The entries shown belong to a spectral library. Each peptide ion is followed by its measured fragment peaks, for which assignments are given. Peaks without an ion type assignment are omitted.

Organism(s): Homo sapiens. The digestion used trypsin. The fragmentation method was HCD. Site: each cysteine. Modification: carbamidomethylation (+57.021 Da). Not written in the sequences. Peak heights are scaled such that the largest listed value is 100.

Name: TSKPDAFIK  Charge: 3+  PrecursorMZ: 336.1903
120.0807/26 [imm F] 129.1020/100 [y1-H2O]
130.0860/20 [y1-NH3] 147.1123/29 [y1]
159.0915/4 [b3++] 260.1960/8 [y2]
284.1237/5 [internal PDA] 345.6937/4 [y6++]
431.1912/10 [internal PDAF] 478.3018/6 [y4]
544.2736/5 [internal PDAFI] 690.3804/32 [y6]
Match probability: 98%

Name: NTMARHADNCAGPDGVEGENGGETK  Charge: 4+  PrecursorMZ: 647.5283
187.0715/9 [internal AD] 213.0867/10 [internal PD]
248.1601/18 [y2] 270.1080/32 [internal GPD]
327.1292/14 [internal GPDG] 434.2270/10 [y4]
491.2460/30 [y5] 586.2407/24 [b10++]
588.2623/9 [y6-NH3] 605.2902/48 [y6]
621.7598/36 [b11++] 641.7572/10 [b12-NH3++]
650.2687/75 [b12++] 734.3347/14 [y7]
756.3102/44 [b14++] 774.3307/8 [y8-NH3]
776.3118/14 [b15-NH3++] 784.8209/97 [b15++]
791.3525/100 [y8] 834.3539/17 [b16++]
897.3972/14 [b8] 902.3845/34 [y9-H2O]
920.3945/94 [y9] 1242.5073/19 [b11]
1299.5330/18 [b12]
Match probability: 99%

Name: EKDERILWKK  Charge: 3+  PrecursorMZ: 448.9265
102.0553/8 [a1] 129.1024/100 [y1-H2O]
130.0864/25 [y1-NH3] 147.1129/29 [y1]
159.0917/16 [imm W] 240.1342/9 [b2-H2O]
275.2073/3 [y2] 315.1815/6 [internal WK]
355.1605/10 [b3-H2O] 373.1725/4 [b3]
442.9230/30 [precursor-H2O+++] 461.2881/4 [y3]
486.8037/16 [y7++] 535.3104/3 [y8-H2O++]
535.8155/4 [y8-H2O++ iso1] 544.3176/17 [y8++]
590.8239/3 [b9-H2O++] 599.8335/9 [b9++]
640.3000/4 [b5-H2O] 753.3869/5 [b6-H2O]
866.4752/11 [b7-H2O] 1052.5594/10 [b8-H2O]
1070.5724/3 [b8]
Match probability: 99%